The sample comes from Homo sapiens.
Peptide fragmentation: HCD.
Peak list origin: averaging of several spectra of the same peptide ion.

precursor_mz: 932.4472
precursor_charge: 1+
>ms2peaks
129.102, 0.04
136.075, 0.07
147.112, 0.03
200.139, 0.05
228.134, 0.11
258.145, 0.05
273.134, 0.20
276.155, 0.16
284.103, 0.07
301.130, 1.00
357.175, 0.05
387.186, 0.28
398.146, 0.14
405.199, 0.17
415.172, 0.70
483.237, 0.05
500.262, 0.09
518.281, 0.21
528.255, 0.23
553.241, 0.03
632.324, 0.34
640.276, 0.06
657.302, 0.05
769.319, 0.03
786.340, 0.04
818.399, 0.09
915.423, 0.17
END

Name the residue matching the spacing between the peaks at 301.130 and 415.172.
The gap equals 114.042 and corresponds to asparagine (N), which has a residue mass of 114.043.

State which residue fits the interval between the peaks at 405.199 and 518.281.
The residue mass of leucine or isoleucine (L/I) is 113.084, which matches the gap of 113.082.

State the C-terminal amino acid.
K, that is, lysine.

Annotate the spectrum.
mz,ion
147.112,y1 +K
276.155,y2 +E
405.199,y3 +E
518.281,y4 +I
632.324,y5 +N
818.399,y6 +W
301.130,b2 +NW
415.172,b3 +N
528.255,b4 +I
657.302,b5 +E
786.340,b6 +E
129.102,y1-H2O
258.145,y2-H2O
387.186,y3-H2O
640.276,b5-NH3
769.319,b6-NH3
273.134,a2
500.262,a4
915.423,precursor-NH3
200.139,internal NI-CO
228.134,internal NI
357.175,internal NIE

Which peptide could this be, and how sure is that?
1. NWNIEEK, 99%

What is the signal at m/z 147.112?
Assignment for m/z 147.112: y1, i.e. the last residue (K), charge 1+.